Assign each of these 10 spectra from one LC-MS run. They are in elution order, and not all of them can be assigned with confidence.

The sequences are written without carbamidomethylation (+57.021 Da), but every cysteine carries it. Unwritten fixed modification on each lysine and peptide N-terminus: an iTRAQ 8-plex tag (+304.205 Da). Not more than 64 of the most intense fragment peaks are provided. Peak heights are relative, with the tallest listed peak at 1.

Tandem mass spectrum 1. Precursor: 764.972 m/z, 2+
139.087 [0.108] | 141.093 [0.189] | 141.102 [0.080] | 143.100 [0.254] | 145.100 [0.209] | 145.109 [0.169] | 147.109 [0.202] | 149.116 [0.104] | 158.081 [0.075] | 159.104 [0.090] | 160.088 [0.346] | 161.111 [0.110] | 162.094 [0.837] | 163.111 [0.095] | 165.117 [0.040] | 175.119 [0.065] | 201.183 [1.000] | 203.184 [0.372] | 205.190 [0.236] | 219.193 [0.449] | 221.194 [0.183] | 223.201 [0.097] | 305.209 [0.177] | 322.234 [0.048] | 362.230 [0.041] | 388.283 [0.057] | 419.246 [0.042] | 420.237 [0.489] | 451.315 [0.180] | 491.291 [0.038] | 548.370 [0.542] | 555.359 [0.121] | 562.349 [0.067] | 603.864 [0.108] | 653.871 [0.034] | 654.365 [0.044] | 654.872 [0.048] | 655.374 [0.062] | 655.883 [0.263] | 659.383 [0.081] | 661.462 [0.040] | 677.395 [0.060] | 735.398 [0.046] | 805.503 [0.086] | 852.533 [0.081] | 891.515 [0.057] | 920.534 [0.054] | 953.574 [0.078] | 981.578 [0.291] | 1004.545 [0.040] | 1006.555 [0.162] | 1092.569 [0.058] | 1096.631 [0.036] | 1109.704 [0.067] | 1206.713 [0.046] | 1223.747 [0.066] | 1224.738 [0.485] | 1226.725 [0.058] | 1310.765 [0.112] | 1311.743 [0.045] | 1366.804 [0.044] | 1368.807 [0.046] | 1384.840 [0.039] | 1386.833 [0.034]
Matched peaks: 175.119 [y1]; 305.209 [intact tag]; 420.237 [b1]; 555.359 [y6^2+]; 659.383 [y5-18]; 677.395 [y5]; 852.533 [b2]; 953.574 [a3]; 981.578 [b3]; 1109.704 [y6]
Peptide matches:
1. N[Deamidated]KEIFLR 0.25

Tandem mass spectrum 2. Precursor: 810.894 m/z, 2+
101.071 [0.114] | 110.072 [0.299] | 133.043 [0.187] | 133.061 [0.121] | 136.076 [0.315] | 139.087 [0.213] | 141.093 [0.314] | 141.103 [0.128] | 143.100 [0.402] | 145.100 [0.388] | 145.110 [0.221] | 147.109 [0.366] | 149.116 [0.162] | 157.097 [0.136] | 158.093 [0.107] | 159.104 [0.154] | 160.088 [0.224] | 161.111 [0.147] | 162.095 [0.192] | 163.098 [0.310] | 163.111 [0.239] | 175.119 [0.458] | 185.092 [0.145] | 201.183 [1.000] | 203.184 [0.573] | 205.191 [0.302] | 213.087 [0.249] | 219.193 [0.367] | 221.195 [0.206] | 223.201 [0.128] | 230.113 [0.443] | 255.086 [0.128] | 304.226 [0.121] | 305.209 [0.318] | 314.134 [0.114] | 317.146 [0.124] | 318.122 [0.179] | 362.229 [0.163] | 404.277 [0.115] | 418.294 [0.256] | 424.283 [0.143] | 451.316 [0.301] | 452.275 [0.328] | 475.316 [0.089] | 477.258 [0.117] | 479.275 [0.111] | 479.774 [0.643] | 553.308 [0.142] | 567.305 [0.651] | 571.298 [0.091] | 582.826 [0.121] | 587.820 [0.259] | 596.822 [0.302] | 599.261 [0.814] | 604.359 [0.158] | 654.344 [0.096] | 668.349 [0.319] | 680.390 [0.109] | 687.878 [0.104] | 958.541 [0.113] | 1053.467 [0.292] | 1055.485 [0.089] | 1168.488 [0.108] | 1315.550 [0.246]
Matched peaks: 133.043 [imm C(cam)]; 136.076 [imm Y]; 158.093 [y1-17]; 175.119 [y1]; 305.209 [intact tag]; 314.134 [int(PDT)]; 318.122 [y2-17]; 424.283 [a1]; 452.275 [b1]; 567.305 [b2]; 599.261 [y4]; 680.390 [b3]; 1053.467 [y8]; 1168.488 [y9]
Peptide matches:
1. FDLEPDTYCR isolated at M+1 0.90
PTMs: only the fixed ones
Matched intensity: 26%

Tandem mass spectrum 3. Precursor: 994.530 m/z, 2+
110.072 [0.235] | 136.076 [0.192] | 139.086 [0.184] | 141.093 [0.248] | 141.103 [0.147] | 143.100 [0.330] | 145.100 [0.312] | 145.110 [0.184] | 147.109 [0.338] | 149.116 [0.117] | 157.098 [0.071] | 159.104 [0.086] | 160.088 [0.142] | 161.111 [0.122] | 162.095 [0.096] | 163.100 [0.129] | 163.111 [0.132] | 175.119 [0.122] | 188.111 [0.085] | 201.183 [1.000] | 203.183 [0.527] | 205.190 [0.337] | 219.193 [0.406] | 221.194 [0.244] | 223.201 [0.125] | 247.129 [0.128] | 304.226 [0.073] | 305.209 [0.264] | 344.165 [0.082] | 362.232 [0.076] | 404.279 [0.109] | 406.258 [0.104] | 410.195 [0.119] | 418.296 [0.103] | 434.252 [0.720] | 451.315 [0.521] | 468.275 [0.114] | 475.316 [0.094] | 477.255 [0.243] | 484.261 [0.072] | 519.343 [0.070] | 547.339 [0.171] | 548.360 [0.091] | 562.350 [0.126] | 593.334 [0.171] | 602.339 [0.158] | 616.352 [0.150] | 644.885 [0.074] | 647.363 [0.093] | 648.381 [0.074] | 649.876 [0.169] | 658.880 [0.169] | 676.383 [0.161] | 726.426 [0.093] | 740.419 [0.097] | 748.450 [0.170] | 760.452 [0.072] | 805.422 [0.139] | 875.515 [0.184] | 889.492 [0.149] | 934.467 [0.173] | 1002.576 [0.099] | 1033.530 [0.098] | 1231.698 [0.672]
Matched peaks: 406.258 [a1]; 434.252 [b1]; 451.315 [y1]; 519.343 [a2]; 547.339 [b2]; 562.350 [y2-17]; 648.381 [a3]; 676.383 [b3]; 805.422 [b4]; 934.467 [b5]; 1033.530 [b6]
Peptide matches:
1. ELEEEVNNFQK isolated at M+1 0.90
PTMs: only the fixed ones
Matched intensity: 19%

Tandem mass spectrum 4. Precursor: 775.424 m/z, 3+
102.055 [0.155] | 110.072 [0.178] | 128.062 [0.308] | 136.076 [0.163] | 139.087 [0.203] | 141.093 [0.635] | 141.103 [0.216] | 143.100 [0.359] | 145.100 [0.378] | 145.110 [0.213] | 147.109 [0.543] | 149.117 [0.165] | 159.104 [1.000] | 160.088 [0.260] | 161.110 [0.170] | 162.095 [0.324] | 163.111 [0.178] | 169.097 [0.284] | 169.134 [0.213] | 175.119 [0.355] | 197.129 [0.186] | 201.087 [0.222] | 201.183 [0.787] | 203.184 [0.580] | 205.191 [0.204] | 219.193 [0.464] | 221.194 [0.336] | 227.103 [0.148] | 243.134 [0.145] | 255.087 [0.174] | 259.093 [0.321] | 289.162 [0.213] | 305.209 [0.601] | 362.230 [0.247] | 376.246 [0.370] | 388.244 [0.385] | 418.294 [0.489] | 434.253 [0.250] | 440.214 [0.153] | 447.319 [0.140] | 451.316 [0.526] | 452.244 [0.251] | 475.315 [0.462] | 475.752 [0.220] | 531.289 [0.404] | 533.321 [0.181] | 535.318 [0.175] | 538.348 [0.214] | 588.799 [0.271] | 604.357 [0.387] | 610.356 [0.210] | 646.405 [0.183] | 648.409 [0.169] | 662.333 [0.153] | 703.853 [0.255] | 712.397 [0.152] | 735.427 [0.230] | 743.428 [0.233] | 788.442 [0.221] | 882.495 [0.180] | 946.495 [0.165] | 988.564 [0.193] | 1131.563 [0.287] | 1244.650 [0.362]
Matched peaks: 102.055 [imm E]; 305.209 [intact tag]; 362.230 [b1]; 447.319 [a2]; 451.316 [y1]; 475.315 [b2]; 538.348 [y2]; 788.442 [b5]; 988.564 [b7]
Peptide matches:
1. GLPSELSPAIEEEESK isolated at M+1 0.50

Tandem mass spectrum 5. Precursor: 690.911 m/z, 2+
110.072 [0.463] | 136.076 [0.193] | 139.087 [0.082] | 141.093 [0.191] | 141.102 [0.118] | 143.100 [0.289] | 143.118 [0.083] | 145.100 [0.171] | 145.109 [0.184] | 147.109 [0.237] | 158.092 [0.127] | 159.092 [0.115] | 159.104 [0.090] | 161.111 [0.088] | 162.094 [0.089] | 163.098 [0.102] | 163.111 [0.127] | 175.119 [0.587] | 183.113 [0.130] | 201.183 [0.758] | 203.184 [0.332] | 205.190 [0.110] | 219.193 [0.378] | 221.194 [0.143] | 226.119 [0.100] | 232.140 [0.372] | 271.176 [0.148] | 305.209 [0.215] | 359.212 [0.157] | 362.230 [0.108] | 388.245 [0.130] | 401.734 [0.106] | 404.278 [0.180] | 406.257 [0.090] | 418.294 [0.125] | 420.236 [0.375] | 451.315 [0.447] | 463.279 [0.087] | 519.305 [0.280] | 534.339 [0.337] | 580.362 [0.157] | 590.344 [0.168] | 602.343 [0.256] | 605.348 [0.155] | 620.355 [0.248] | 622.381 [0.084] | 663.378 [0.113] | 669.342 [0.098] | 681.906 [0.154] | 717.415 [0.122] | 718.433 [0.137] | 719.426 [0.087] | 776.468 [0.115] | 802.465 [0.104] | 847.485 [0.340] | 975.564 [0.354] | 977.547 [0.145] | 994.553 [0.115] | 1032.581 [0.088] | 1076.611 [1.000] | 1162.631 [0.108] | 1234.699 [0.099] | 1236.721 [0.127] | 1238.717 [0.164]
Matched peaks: 158.092 [y1-17]; 175.119 [y1]; 271.176 [y2-17]; 406.257 [b1]; 463.279 [b2]; 534.339 [y4]; 605.348 [b4]; 663.378 [y5]; 681.906 [precursor-18^2+]; 718.433 [b5]; 776.468 [y6]; 847.485 [b6]; 975.564 [y9]; 994.553 [b7]
Peptide matches:
1. TGAALEFVLR 0.99
PTMs: only the fixed ones
Matched intensity: 22%
Cleavage: one end was not made by the enzyme

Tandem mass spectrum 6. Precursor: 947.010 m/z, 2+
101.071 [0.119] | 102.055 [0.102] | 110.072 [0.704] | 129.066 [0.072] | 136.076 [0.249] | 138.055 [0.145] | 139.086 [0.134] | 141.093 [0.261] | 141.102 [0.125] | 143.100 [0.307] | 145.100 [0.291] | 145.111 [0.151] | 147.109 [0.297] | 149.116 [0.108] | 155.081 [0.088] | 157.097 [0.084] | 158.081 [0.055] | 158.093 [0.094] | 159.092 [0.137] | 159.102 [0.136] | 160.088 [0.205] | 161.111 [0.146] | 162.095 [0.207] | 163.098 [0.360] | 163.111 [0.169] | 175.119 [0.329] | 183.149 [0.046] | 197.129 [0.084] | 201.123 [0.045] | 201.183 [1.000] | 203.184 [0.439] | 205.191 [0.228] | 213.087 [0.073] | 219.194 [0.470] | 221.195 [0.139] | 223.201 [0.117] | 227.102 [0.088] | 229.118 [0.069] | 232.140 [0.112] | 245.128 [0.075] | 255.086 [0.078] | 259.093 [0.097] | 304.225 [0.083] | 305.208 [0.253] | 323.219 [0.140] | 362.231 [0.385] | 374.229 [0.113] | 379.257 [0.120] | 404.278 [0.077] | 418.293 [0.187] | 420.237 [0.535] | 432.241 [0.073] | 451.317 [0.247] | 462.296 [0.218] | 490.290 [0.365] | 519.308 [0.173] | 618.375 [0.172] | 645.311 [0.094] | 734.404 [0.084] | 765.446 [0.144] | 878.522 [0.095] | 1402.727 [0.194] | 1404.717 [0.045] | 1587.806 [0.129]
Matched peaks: 101.071 [imm Q]; 102.055 [imm E]; 110.072 [imm H]; 158.093 [y1-17]; 159.092 [imm W]; 175.119 [y1]; 232.140 [y2]; 362.231 [b1]; 462.296 [a2]; 490.290 [b2]; 645.311 [y5]; 1402.727 [y11]
Peptide matches:
1. GQPFWLTLHFEGR isolated at M+1 0.99
PTMs: only the fixed ones
Matched intensity: 23%

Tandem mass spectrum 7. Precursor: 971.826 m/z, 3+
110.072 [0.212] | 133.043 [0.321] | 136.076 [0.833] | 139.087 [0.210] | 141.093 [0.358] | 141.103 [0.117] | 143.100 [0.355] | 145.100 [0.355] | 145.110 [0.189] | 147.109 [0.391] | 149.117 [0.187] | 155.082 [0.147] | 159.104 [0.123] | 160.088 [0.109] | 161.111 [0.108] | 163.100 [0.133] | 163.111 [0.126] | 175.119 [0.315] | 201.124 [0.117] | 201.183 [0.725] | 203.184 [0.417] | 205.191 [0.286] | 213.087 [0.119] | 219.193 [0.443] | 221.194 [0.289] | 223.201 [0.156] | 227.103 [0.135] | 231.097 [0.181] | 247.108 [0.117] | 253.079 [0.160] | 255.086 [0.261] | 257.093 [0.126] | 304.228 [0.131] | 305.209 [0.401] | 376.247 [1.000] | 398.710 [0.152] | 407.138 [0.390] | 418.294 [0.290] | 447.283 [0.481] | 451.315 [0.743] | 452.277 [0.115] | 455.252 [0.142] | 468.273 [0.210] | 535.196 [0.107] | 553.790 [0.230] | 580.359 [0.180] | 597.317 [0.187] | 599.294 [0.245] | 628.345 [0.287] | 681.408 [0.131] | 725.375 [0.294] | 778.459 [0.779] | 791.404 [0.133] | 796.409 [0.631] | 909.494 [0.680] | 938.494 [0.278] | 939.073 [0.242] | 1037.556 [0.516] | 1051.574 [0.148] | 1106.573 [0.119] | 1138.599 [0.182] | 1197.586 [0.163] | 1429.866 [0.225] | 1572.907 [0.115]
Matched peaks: 133.043 [imm C(cam)]; 136.076 [imm Y]; 451.315 [y1]; 468.273 [b1]; 580.359 [y2]; 597.317 [b2]; 681.408 [y3]; 725.375 [b3]; 778.459 [y4]; 796.409 [b4]; 909.494 [b5]; 938.494 [y5]; 1037.556 [b6]; 1051.574 [y6]; 1138.599 [y7]; 1197.586 [b7]
Peptide matches:
1. YEQAIQCYTEAISLCPTEK isolated at M+1 0.99
PTMs: only the fixed ones
Matched intensity: 35%

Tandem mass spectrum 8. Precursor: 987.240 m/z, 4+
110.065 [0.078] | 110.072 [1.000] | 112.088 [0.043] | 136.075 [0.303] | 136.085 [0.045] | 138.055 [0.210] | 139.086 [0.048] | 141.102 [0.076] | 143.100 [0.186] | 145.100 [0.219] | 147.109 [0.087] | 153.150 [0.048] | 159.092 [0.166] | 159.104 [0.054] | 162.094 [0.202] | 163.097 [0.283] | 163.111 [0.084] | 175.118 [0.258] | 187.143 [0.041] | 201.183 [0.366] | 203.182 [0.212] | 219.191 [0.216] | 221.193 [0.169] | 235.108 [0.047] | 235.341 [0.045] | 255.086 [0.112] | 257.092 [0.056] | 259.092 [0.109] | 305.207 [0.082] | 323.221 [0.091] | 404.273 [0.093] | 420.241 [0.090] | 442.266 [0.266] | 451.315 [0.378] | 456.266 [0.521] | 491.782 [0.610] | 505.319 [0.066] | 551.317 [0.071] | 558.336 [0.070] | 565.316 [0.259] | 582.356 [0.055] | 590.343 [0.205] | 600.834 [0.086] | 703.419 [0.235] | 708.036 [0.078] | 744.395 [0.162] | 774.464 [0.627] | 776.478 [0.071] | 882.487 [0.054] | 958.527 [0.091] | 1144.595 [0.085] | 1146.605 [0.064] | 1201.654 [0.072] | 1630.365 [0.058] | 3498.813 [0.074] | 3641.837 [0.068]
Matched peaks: 110.072 [imm H]; 112.088 [imm R-17]; 159.092 [imm W]; 175.118 [y1]; 420.241 [b1]; 456.266 [b6^2+]; 491.782 [b7^2+]; 558.336 [y5]; 565.316 [b8^2+]; 590.343 [b3]; 600.834 [b9^2+]; 703.419 [b4]; 744.395 [y7]; 774.464 [b5]; 958.527 [y9]; 1144.595 [y10]
Peptide matches:
1. DGLLAHAFAPGTGVGGDSHFDDDELWTLGEGQVVR isolated at M+3 0.90
PTMs: only the fixed ones
Matched intensity: 48%

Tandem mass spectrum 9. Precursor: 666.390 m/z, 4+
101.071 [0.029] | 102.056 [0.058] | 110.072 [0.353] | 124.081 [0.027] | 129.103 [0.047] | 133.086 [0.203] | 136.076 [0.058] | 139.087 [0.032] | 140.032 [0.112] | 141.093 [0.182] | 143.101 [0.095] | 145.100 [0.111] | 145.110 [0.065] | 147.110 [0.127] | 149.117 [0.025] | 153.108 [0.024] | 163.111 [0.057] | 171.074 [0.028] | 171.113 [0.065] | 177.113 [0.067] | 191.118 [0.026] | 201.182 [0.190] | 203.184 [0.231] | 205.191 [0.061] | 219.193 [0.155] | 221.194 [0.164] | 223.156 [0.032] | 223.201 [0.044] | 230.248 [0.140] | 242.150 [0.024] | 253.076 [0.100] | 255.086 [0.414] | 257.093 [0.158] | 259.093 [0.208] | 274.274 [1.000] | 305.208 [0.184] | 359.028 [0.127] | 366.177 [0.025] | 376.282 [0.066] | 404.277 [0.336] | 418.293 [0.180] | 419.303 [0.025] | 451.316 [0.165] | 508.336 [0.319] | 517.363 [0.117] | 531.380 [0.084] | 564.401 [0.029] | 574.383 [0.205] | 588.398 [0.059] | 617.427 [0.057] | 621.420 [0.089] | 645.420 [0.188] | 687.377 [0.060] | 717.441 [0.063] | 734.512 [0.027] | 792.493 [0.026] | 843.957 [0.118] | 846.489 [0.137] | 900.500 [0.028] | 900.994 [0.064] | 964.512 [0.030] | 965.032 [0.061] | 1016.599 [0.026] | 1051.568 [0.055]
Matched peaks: 101.071 [imm Q]; 102.056 [imm E]; 110.072 [imm H]; 366.177 [int(LHD)]; 418.293 [b1]; 451.316 [y1]; 508.336 [y2]; 531.380 [b2]; 588.398 [b3]; 621.420 [y3]; 717.441 [b4]; 734.512 [y4]; 843.957 [b13^2+]; 846.489 [b5]; 900.500 [b14^2+]; 900.994 [b14^2+ isotope]; 964.512 [b15^2+]; 1016.599 [b7]
Peptide matches:
1. ILGEELGFASLHDLQLLGK isolated at M+1 0.99
PTMs: only the fixed ones
Matched intensity: 24%

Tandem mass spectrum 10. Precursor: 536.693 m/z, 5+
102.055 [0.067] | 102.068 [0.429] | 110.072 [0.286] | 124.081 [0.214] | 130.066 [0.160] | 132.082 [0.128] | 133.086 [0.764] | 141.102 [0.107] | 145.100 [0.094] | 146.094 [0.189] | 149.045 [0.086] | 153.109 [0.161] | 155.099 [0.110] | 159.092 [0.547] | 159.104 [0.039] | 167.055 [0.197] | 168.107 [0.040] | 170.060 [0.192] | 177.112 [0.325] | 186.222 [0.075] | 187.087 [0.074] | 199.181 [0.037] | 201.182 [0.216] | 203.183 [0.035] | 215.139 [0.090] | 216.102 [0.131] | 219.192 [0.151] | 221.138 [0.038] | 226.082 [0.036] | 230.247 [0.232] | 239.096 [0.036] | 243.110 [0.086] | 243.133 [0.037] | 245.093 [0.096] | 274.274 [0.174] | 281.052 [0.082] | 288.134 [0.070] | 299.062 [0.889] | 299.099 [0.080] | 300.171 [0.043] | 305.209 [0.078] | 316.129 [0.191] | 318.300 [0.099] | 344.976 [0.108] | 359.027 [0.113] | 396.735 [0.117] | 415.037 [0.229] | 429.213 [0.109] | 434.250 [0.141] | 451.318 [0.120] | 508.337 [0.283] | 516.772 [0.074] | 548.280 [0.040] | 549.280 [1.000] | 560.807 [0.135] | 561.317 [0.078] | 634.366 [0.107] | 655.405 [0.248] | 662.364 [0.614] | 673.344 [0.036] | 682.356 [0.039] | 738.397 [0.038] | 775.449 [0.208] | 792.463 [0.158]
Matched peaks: 102.055 [imm E]; 110.072 [imm H]; 159.092 [imm W]; 305.209 [intact tag]; 396.735 [y4^2+]; 429.213 [int(IWE)]; 434.250 [b1]; 451.318 [y1]; 508.337 [y2]; 516.772 [y6-17^2+]; 549.280 [b2]; 560.807 [y7^2+]; 634.366 [a3]; 655.405 [y3]; 662.364 [b3]; 673.344 [y9-17^2+]; 738.397 [y10^2+]; 775.449 [b4]; 792.463 [y4]
Peptide matches:
1. EDLIWELLNQAQEHFGK isolated at M+1 0.98
PTMs: only the fixed ones
Matched intensity: 39%

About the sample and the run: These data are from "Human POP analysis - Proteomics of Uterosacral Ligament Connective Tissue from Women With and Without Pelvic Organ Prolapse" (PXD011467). Sample species: Homo sapiens. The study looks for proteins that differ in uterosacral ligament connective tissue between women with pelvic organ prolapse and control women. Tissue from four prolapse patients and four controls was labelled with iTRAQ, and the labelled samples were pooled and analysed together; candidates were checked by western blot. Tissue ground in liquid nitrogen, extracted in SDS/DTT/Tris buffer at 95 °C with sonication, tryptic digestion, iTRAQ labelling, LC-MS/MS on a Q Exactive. Sample details: material: uterosacral ligament connective tissue. Enzymatic digestion was performed using trypsin. The measurements were made on Q Exactive.